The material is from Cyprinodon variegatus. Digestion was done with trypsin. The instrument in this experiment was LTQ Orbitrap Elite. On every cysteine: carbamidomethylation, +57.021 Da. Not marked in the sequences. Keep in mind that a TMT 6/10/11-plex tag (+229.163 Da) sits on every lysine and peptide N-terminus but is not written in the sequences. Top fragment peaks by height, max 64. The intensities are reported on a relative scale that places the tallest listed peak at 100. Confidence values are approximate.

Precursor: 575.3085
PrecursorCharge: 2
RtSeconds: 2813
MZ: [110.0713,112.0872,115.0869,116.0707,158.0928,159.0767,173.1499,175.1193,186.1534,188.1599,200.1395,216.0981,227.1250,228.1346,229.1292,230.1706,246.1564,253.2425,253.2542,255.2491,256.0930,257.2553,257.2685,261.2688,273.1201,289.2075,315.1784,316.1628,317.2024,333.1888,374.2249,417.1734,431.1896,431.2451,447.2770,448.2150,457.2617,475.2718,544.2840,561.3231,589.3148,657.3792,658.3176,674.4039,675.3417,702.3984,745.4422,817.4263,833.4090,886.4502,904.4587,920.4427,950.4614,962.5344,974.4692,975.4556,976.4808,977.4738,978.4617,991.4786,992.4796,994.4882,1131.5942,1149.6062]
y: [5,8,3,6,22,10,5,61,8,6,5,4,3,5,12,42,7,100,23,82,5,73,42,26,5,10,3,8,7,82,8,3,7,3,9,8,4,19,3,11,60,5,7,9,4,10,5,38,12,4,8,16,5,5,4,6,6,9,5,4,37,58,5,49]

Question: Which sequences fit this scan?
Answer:
* SGTNLDSAR - 0.99

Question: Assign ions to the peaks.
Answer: 112.09 is R-NH3 immonium, 158.09 is y1-NH3+, 175.12 is y1+, 216.10 is y4-NH3++, 229.13 is y2-NH3+, 230.17 is whole tag, 246.16 is y2+, 273.12 is int(GTN), 289.21 is a1+, 315.18 is y3-H2O+, 316.16 is y3-NH3+, 317.20 is b1+, 333.19 is y3+, 374.22 is b2+, 431.19 is y4-NH3+, 447.28 is a3+, 448.22 is y4+, 457.26 is b3-H2O+, 475.27 is b3+, 561.32 is a4+, 589.31 is b4+, 658.32 is y6-NH3+, 674.40 is a5+, 675.34 is y6+, 702.40 is b5+, 817.43 is b6+, 833.41 is y8+, 886.45 is b7-H2O+, 904.46 is b7+, 1149.61 is precursor+

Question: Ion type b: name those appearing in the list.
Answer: b1, b2, b3, b4, b5, b6 and b7.

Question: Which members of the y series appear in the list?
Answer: y1, y2, y3, y4, y6 and y8.

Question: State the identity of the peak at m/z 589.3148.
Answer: The peak at m/z 589.3148 is the ion b4+, which here means the first 4 residues (SGTN), charge 1+.

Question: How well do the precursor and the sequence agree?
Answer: We calculate m/z 575.3067, so the error is +3.1 ppm.